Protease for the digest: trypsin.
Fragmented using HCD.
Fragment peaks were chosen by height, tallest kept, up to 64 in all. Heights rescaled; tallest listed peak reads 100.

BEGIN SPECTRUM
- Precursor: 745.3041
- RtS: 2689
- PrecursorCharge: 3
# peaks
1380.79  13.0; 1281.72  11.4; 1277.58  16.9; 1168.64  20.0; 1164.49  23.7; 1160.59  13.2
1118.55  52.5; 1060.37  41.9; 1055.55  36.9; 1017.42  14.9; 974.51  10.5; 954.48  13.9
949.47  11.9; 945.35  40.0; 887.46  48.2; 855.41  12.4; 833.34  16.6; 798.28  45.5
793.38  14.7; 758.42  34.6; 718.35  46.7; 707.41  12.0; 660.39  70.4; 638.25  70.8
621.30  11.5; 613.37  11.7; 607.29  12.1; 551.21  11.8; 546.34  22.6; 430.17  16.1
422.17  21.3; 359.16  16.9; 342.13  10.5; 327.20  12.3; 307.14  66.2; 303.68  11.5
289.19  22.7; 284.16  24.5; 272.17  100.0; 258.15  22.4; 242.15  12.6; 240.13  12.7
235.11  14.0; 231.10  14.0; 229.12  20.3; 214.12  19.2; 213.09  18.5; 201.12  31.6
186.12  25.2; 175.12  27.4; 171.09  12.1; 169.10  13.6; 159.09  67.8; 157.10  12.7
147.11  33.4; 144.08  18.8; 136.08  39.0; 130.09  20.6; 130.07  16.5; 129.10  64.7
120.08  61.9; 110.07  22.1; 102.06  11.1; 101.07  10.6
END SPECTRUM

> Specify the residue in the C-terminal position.
Lysine (K).

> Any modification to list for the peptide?
Yes, this peptide has carbamidomethylation on C14 and carbamidomethylation on C18.

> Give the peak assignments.
147.11 y1+ +K
307.14 y2+ +C(cam)
422.17 y3+ +D
551.21 y4+ +E
638.25 y5+ +S
798.28 y6+ +C(cam)
945.35 y7+ +F
1060.37 y8+ +D
157.10 b2+ +GV
258.15 b3+ +T
130.09 y1-NH3+
240.13 b3-H2O+
129.10 a2+
359.16 internal-TEQ
101.07 imm(Q)
102.06 imm(E)
120.08 imm(F)
159.09 imm(W)

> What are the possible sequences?
GVTEQLDGSTWDFC(cam)SEDC(cam)K, 99%

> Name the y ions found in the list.
y1, y2, y3, y4, y5, y6, y7 and y8.

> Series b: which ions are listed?
b2 and b3.

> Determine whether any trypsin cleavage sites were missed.
Zero missed sites.

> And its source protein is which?
Zinc finger MYM-type protein 3 (ZMYM3, Q14202, Homo sapiens), residues 689 to 707.